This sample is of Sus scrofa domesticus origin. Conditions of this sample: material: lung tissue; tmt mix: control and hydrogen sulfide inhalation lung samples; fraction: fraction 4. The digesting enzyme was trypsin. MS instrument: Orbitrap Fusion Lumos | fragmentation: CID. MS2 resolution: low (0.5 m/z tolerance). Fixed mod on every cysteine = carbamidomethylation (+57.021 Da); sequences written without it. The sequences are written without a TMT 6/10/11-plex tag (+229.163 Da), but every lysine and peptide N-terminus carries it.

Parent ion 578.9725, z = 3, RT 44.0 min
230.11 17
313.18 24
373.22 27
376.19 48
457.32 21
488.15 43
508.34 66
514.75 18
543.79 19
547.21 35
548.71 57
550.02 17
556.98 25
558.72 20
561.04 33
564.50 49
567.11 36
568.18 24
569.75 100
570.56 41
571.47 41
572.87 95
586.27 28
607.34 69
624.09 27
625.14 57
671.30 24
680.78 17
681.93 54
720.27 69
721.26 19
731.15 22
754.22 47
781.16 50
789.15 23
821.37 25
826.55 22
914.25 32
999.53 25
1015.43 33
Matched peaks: 373.22: y3, 488.15: y4, 625.14: y5, 313.18: y5^2, 754.22: y6, 914.25: y7, 1015.43: y8, 508.34: y8^2, 564.50: y9^2, 607.34: b3, 720.27: b4, 821.37: b5, 624.09: b8^2, 681.93: b9^2, 731.15: b10^2, 781.16: b11^2, 572.87: parent-H2O^3, 721.26: b4 M+1
Candidate: TYILTCEHDVVR
Match probability: 99%
Formula: C73[13C]4H124N19[15N]O23S
Calculated mass: 1733.8973 Da
Explained intensity: 54%
Backbone bonds with an ion: 9 of 11
Order not fixed by the main ion series: T1-I3